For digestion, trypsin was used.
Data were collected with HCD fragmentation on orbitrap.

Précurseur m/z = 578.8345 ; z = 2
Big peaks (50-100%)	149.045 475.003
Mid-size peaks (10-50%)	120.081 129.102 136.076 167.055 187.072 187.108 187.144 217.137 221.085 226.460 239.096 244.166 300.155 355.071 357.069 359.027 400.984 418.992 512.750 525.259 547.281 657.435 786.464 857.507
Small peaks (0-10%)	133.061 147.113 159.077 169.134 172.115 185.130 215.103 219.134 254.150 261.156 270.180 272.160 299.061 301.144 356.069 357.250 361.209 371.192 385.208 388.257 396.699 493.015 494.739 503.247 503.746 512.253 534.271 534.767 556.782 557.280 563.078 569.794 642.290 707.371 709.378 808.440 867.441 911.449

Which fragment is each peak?
147.113 y1; 388.257 y4; 657.435 y7; 786.464 y8; 857.507 y9; 187.072 b2; 300.155 b3; 371.192 b4; 129.102 y1-H2O; 159.077 a2; 272.160 a3

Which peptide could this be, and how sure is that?
DAIAEGVLAAVK
Conf.: 99%

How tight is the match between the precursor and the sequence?
m/z (calc) = 578.8322; error = +3.9 ppm.

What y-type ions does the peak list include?
y1, y4, y7, y8 and y9.